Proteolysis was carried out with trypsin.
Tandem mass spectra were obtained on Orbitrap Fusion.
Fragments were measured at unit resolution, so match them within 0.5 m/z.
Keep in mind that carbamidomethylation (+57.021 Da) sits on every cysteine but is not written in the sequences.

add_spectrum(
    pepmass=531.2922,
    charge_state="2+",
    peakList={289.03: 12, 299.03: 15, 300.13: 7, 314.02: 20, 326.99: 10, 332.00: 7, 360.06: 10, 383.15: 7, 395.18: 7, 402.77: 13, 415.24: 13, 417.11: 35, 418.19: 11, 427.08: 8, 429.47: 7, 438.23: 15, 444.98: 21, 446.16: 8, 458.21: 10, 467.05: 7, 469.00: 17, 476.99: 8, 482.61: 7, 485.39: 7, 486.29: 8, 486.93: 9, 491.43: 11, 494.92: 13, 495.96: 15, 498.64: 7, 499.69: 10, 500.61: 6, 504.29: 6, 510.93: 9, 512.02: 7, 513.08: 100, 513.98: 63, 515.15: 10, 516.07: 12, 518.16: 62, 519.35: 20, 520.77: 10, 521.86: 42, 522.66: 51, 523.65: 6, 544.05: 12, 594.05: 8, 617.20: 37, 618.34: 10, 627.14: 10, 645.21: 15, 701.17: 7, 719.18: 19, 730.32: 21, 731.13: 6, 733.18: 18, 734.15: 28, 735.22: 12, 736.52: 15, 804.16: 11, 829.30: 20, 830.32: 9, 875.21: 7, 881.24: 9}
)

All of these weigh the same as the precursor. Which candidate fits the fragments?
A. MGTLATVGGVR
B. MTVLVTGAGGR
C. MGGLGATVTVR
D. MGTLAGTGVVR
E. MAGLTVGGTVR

B

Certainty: 0.99
Peaks accounted for: 289.03 is y3 | 360.06 is y4 | 417.11 is y5 | 518.16 is y6 | 617.20 is y7 | 730.32 is y8 | 829.30 is y9 | 415.24 is y9²⁺ | 332.00 is b3 | 444.98 is b4 | 645.21 is b6 | 314.02 is b3-H2O | 427.08 is b4-H2O | 627.14 is b6-H2O | 521.86 is precursor-H2O²⁺ | 418.19 is y5+i | 446.16 is b4+i | 519.35 is y6+i | 618.34 is y7+i | 731.13 is y8+i